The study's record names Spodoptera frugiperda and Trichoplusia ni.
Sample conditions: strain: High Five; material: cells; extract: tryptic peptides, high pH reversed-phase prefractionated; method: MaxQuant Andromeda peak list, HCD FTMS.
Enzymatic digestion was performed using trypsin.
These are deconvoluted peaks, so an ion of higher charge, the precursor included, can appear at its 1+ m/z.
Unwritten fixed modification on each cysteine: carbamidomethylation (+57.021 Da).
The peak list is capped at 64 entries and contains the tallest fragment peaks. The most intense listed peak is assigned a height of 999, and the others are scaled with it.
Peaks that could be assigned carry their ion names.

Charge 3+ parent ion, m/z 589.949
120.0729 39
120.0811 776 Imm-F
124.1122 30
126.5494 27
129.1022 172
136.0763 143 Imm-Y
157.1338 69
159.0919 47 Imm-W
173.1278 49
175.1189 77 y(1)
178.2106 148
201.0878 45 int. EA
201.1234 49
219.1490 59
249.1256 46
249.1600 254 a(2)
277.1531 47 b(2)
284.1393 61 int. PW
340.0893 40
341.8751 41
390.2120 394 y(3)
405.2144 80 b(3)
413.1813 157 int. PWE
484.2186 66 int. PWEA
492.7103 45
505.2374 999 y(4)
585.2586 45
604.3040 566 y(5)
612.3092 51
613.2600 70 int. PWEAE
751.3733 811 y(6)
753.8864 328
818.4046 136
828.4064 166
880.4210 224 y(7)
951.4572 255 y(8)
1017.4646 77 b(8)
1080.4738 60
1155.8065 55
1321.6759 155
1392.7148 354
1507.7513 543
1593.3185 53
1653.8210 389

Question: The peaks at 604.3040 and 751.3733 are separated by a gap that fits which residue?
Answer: The step is 147.0693; phenylalanine (F) has residue mass 147.0684 and matches it.

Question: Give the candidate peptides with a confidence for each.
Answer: YIQPWEAEFVDSQR (near certain, 99%)

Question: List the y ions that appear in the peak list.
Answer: y1, y3, y4, y5, y6, y7 and y8.

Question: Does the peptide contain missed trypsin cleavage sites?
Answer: No missed cleavages.

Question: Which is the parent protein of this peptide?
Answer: Pre-mRNA-processing-splicing factor 8 (LOC118269132, A0A9R0F178, Spodoptera frugiperda), residues 1398 to 1411 (not unique: other genes encoding it, 2).

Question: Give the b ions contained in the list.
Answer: b2, b3 and b8.